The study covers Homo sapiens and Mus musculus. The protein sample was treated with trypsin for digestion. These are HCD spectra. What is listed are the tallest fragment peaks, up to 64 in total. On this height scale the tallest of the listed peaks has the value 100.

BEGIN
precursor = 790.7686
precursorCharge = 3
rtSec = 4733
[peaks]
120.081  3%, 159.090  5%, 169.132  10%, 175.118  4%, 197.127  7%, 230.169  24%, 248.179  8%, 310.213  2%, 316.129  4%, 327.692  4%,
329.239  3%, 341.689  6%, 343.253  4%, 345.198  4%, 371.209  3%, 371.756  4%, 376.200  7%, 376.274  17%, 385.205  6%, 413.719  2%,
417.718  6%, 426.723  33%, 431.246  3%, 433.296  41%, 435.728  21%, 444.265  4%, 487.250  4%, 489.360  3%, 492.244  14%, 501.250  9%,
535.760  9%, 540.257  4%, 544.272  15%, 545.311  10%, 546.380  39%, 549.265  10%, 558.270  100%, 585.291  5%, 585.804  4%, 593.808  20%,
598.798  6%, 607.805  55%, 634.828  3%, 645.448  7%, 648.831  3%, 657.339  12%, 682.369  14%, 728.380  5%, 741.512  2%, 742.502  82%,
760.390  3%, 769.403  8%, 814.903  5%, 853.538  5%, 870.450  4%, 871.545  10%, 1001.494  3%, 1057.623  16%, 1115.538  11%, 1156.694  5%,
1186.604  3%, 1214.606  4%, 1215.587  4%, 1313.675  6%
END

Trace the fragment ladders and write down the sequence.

Charge 3+ and m/z 790.7686 put the neutral mass of the precursor at 2369.284 Da.

Reading the y ions from the C-terminus, with water plus a proton (19.018) as the start:
y1 376.274: +357.256 = K(+229.16)
y2 433.296: +57.022 = G
y3 546.380: +113.084 = L/I
y4 645.448: +99.068 = V
y5 742.502: +97.054 = P
y6 871.545: +129.043 = E
y7 1057.623: +186.078 = W
y8 1156.694: +99.071 = V
Going from the last y ion to the whole peptide (MH+): 1213.60 = a stretch of undetermined residues

b fragments, read from the N-terminus, starting with one proton (1.007):
b1 345.198: +344.191 = D with the terminal +229.16
b2 444.265: +99.067 = V
b3 545.311: +101.046 = T
b4 682.369: +137.058 = H
b5 769.403: +87.034 = S
b6 870.450: +101.047 = T
b7 1001.494: +131.044 = M
b8 1115.538: +114.044 = N
b9 1214.606: +99.068 = V
b10 1313.675: +99.069 = V

With a calculated mass of 2369.282 Da, (+229.16)-DVTHSTMNVVWEPVLGK(+229.16) is the matched peptide. The masses do not tell L from I, so that choice is not read from the ladders.

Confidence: very high
Ions assigned: 558.270 b8++, 742.502 y5, 607.805 b9++, 433.296 y2, 546.380 y3, 426.723 b6-H2O++, 230.169 tag ion, 435.728 b6++, 376.274 y1, 1057.623 y7, 492.244 b7-H2O++, 682.369 b4, 657.339 b10++, 1115.538 b8, 545.311 b3, 169.132 internal PV-CO, 871.545 y6, 549.265 b8-H2O++, 501.250 b7++, 769.403 b5, 376.200 b5-H2O++, 645.448 y4, 197.127 internal PV, 341.689 b4++, 385.205 b5++, 1313.675 b10, 598.798 b9-H2O++, 159.090 W immonium, 814.903 b12++, 853.538 y6-H2O, 1156.694 y8, 316.129 internal WE, 870.450 b6, 345.198 b1, 444.265 b2, 371.756 y5++, 1214.606 b9, 648.831 b10-NH3++, 1186.604 a9, 1001.494 b7, 310.213 internal PVL